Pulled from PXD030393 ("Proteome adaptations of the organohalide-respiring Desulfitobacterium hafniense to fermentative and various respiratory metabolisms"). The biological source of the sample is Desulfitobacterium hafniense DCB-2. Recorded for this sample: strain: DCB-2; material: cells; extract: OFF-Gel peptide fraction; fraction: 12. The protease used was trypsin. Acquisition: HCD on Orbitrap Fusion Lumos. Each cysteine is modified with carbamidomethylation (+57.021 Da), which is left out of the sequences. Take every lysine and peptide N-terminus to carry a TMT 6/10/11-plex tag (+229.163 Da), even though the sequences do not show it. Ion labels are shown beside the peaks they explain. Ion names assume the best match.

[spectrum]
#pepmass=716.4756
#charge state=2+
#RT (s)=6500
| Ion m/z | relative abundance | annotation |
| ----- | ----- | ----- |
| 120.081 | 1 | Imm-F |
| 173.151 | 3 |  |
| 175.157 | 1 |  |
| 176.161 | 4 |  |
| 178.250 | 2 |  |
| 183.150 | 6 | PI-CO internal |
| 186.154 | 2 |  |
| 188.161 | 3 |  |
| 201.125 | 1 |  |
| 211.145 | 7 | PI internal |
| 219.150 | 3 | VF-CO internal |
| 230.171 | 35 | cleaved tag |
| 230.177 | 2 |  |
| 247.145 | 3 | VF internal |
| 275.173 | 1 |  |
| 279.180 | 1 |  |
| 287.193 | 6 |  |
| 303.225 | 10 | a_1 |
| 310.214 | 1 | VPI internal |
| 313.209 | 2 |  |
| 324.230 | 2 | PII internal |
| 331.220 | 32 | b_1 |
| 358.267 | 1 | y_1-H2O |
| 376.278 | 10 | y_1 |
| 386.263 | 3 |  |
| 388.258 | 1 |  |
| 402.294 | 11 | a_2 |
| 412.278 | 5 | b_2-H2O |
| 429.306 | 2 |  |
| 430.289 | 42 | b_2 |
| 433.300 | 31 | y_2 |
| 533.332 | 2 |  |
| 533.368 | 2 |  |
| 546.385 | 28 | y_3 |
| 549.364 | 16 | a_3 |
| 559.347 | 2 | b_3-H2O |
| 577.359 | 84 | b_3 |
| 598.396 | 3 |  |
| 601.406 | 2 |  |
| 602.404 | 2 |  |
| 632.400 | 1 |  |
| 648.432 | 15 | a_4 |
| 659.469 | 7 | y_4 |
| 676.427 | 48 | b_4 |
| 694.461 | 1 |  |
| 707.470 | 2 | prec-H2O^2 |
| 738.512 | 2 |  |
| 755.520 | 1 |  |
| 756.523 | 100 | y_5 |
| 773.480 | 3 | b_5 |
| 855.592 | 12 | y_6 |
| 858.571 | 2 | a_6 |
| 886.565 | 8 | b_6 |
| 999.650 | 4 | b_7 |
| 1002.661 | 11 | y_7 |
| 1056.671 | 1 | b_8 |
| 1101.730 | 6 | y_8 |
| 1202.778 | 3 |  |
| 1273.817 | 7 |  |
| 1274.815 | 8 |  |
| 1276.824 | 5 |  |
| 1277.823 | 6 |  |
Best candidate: TVFVPIIGK
Confidence in the match: very high, 99%
Error: +7.0 ppm
Backbone bonds with an ion: 8 of 8
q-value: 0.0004
Observed mass: 1430.937 Da
Order not fixed by the main ion series: none